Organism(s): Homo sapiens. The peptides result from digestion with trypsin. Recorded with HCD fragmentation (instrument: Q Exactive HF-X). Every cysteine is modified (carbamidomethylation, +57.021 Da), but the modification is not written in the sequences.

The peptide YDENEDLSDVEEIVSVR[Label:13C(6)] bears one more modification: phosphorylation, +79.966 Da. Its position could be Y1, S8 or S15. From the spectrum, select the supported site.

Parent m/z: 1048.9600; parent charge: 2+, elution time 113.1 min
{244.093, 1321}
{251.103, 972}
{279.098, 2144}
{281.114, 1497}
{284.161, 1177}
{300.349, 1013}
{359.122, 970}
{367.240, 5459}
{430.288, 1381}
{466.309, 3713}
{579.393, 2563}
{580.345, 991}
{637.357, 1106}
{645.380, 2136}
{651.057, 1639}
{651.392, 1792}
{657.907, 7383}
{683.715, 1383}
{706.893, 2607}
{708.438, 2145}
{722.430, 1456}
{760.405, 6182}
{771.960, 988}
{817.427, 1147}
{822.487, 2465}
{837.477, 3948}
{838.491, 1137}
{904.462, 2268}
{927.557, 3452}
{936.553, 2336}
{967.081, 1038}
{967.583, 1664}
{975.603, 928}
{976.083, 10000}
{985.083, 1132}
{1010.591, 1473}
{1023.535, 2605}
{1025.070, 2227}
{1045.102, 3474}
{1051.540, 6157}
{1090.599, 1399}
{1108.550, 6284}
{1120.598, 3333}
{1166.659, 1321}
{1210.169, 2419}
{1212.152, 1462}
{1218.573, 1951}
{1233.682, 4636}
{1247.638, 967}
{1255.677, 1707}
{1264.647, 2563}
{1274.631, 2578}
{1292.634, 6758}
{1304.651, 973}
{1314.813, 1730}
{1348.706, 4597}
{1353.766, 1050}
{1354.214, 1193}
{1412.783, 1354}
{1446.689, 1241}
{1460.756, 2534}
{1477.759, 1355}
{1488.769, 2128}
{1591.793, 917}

Checked against b2 at 279.098, y10 at 1218.573 and y12 at 1446.689: S8 fits, no fit for Y1. The ions y3 at 367.240, y4 at 466.309 and y7 at 837.477 fit S8 and not S15. With the modification at S8, the peptide reads YDENEDLS[Phospho]DVEEIVSVR[Label:13C(6)].

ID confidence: confident, 99%
Annotated peaks:
- a2, 251.103
- b2, 279.098
- internal DEN, 359.122
- y3, 367.240
- y4, 466.309
- y5, 579.393
- y6, 708.438
- y7, 837.477
- y8, 936.553
- y10-H3PO4, 1120.598
- y10, 1218.573
- y11-H3PO4, 1233.682
- y12-H3PO4, 1348.706
- y12, 1446.689
- y13-H3PO4, 1477.759
- y14-H3PO4, 1591.793